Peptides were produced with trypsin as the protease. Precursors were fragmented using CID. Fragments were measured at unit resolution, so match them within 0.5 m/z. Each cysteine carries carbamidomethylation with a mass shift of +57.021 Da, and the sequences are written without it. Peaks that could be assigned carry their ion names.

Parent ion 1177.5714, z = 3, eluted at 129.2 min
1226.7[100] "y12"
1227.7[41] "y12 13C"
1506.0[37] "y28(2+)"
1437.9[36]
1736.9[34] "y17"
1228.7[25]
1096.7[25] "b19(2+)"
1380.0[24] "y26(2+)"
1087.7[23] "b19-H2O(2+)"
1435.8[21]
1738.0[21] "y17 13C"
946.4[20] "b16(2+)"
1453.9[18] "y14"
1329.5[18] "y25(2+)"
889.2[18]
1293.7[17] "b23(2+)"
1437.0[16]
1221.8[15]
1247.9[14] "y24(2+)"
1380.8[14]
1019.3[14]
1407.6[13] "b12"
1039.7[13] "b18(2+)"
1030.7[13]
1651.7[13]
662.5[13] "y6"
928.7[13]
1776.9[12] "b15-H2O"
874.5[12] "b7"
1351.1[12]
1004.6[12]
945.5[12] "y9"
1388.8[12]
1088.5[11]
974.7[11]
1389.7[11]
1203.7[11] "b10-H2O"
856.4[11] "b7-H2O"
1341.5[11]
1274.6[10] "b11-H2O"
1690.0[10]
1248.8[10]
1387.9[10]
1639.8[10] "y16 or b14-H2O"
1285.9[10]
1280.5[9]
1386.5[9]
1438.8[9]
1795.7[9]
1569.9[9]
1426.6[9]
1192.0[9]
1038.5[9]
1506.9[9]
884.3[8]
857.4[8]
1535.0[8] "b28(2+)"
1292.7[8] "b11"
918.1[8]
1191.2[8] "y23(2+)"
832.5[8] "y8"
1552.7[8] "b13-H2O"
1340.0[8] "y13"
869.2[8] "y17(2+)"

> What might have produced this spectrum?
ELDYHDTYLAADYSHPADNIPAILAVAQQMGK
Probability correct: 99%
Alternative assignments: nothing close